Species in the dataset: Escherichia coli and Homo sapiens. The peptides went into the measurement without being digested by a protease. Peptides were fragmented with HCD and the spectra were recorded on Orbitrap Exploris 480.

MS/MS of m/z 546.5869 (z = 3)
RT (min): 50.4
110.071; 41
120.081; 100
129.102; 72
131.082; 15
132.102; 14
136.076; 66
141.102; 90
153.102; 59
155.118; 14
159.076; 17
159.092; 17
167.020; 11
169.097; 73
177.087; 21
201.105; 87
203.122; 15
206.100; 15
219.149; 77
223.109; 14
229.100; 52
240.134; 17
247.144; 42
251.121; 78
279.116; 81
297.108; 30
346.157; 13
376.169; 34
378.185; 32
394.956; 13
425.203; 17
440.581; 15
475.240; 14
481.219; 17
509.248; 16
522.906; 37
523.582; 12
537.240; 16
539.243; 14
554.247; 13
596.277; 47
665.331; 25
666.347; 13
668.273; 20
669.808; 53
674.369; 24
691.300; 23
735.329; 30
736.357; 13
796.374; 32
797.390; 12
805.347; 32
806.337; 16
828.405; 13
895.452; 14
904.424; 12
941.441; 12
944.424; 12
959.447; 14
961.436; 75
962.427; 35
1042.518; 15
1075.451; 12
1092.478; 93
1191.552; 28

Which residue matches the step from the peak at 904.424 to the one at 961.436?
Subtraction gives 57.012, which matches the residue mass of glycine (G) (57.021).

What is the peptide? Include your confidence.
1. APMFVMGVNHEKYD - secure, 99%

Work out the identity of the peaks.
120.081 → immonium F
1092.478 → y9
141.102 → a2
201.105 → PM-CO internal
279.116 → MF internal
251.121 → MF-CO internal
219.149 → FV-CO internal
961.436 → y8
169.097 → b2
136.076 → immonium Y
669.808 → y11(2+)
229.100 → PM internal
596.277 → y10(2+)
247.144 → FV internal
110.071 → immonium H
522.906 → y13(3+)
376.169 → PMF internal
378.185 → MFV internal
805.347 → y6
297.108 → y2
735.329 → y12(2+)
1191.552 → y10
691.300 → y5
481.219 → y8(2+)
425.203 → y3
509.248 → NHEK internal
475.240 → PMFV internal
554.247 → y4
346.157 → y5(2+)
1075.451 → y9-NH3
904.424 → y7
944.424 → y8-NH3